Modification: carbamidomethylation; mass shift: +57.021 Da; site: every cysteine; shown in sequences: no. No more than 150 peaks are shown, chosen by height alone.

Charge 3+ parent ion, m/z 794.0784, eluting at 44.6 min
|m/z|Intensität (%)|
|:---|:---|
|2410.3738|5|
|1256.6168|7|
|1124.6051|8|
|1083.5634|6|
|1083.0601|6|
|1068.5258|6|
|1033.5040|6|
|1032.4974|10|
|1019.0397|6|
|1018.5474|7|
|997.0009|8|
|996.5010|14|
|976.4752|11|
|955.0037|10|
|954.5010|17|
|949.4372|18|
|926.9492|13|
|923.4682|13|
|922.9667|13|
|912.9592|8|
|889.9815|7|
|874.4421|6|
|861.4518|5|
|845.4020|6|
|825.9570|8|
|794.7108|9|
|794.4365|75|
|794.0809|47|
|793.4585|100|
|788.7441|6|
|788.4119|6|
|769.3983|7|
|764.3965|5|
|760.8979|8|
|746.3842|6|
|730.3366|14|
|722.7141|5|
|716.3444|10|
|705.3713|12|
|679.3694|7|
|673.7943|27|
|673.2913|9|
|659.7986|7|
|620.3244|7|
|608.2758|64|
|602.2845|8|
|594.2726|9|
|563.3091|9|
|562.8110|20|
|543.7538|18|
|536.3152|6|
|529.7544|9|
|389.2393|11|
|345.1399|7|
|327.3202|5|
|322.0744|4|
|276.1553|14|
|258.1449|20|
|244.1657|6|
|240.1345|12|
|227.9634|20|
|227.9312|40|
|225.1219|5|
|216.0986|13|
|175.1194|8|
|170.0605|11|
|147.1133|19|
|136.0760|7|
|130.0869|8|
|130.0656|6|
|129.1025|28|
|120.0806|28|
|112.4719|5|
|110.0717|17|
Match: TNEKEQLQGLN(deam)DRFAVFIEK (confidence 0.99)
Elemental formula: C105H166N28O35 | Calculated mass: 2379.2070 Da | Cleavages seen: 13 of 19 | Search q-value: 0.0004 | Observed mass: 2379.213 Da | Residues whose order the peaks leave open: T1-N2, G9-L10, D12-V16
Ions assigned: 120.0806 = imm(F), 129.1025 = y1-H2O, 130.0656 = y2-NH3(2+), 130.0869 = y1-NH3, 147.1133 = y1, 216.0986 = b2, 258.1449 = y2-H2O, 276.1553 = y2, 345.1399 = b3, 389.2393 = y3, 536.3152 = y4, 562.8110 = y9(2+), 563.3091 = y9(2+) iso1, 602.2845 = b5, 620.3244 = y10(2+), 679.3694 = y17(3+), 705.3713 = y12(2+), 730.3366 = b6, 760.8979 = y13-NH3(2+), 769.3983 = y13(2+), 788.4119 = p-NH3(3+), 788.7441 = p-NH3(3+) iso1, 794.0809 = p(3+), 825.9570 = y14(2+), 889.9815 = y15(2+), 922.9667 = b16(2+), 923.4682 = b16(2+) iso1, 954.5010 = y16(2+), 955.0037 = y16(2+) iso1, 996.5010 = b17(2+), 997.0009 = b17(2+) iso1, 1018.5474 = y17(2+), 1083.0601 = y18(2+), 1083.5634 = y18(2+) iso1, 1124.6051 = y9, 1256.6168 = b11

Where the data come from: Species in the dataset: Mus musculus and Heterocephalus glaber. Recorded for this sample: extract: in-gel tryptic digest. The proteins had been digested by trypsin. Mass spectrometer: Orbitrap Exploris 480. Fragmentation method: HCD.